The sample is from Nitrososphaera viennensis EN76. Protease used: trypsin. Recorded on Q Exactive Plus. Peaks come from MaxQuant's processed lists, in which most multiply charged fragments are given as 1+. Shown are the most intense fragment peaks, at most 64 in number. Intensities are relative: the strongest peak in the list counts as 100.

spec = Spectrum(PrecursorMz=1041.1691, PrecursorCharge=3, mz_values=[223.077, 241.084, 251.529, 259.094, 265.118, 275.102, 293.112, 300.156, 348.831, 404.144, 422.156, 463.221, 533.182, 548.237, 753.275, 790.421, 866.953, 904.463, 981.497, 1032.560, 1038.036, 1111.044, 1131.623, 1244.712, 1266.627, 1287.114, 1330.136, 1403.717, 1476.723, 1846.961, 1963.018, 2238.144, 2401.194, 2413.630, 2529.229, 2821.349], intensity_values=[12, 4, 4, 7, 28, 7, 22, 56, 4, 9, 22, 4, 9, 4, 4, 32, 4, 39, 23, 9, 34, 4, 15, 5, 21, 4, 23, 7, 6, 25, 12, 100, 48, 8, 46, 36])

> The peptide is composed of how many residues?
25 residues long.

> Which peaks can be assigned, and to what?
790.421 y6, 904.463 y7 +N, 1032.560 y8 +K, 1131.623 y9 +V, 1244.712 y10 +L, 1846.961 y15, 981.497 y16++ +D, 1038.036 y17++ +I, 2238.144 y18 +Y, 2401.194 y19 +Y, 1330.136 y21++ +EE, 300.156 b3 +GIE, 463.221 b4 +Y, 241.084 EE-H2O internal, 259.094 EE internal, 265.118 EY-CO internal, 275.102 EY-H2O internal, 293.112 EY internal, 404.144 EYE-H2O internal, 422.156 EYE internal

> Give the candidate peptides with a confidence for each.
1) GIEYEEYYIDNMTQQLVKNPERFNK (0.99)

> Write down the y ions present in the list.
y6, y7, y8, y9, y10, y15, y16, y17, y18, y19 and y21.

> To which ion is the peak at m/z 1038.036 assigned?
At m/z 1038.036 the ion is y17++, which denotes the last 17 residues (IDNMTQQLVKNPERFNK), charge 2+.